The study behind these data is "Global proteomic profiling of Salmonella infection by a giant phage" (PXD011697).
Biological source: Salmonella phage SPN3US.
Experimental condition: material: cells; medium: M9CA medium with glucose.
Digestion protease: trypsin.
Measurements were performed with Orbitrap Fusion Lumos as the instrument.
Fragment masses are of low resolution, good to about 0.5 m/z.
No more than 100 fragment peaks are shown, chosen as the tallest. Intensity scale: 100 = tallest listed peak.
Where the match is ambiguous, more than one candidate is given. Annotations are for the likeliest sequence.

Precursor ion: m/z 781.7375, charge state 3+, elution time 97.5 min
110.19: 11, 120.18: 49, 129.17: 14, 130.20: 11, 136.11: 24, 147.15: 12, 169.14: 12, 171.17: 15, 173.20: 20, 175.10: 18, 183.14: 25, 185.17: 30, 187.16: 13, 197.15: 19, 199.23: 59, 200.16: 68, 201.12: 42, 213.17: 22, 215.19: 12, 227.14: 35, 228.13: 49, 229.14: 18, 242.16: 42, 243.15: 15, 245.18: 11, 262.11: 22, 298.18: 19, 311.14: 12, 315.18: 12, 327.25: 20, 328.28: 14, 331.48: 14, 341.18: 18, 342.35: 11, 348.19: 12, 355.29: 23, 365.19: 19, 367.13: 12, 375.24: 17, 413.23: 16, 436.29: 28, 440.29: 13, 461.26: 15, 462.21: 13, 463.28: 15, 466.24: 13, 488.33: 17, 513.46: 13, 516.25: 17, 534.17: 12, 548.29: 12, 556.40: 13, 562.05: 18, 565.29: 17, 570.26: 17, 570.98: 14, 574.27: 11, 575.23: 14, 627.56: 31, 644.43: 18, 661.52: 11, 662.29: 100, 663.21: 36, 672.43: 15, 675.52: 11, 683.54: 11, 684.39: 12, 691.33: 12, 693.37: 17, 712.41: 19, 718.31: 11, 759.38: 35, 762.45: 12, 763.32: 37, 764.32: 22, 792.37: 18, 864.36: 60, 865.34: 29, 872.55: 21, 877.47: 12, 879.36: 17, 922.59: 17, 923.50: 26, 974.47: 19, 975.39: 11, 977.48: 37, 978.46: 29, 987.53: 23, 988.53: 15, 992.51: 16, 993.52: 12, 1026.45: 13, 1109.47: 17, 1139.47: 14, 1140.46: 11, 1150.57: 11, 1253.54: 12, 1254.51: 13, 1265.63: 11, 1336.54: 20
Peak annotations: 147.15 [y1 +K] | 365.19 [y2 +W(diox)] | 436.29 [y3 +A] | 565.29 [y4 +E] | 662.29 [y5 +P] | 763.32 [y6 +T] | 864.36 [y7 +T] | 977.48 [y8 +L] | 228.13 [b2 +NL] | 327.25 [b3 +V] | 693.37 [b6 +DNH] | 792.37 [b7 +V] | 879.36 [b8 +S] | 440.29 [b8++] | 992.51 [b9 +I] | 1139.47 [b10 +F] | 570.26 [b10++] | 1253.54 [b11 +N] | 627.56 [b11++] | 348.19 [y2-NH3] | 974.47 [b9-H2O] | 200.16 [a2] | 110.19 [Imm-H] | 120.18 [Imm-F] | 663.21 [y5 M+1] | 764.32 [y6 M+1] | 865.34 [y7 M+1] | 975.39 [b9-H2O M+1] | 978.46 [y8 M+1] | 993.52 [b9 M+1] | 1140.46 [b10 M+1]
Sequence: NLVDNHVSIFNILTTPEAW(diox)K
Estimated confidence: fairly confident
Chemical formula: C106H163N27O33
Monoisotopic mass: 2342.1907 Da
Cleavages seen: 16 of 19
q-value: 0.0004
From protein: Putative DNA-directed RNA polymerase beta subunit 1 (SPN3US_0023, G5DEB6)
Organism: Salmonella phage
Neutral mass: 2342.191 Da
Order not shown by the fragments: N1-L2, D4-H6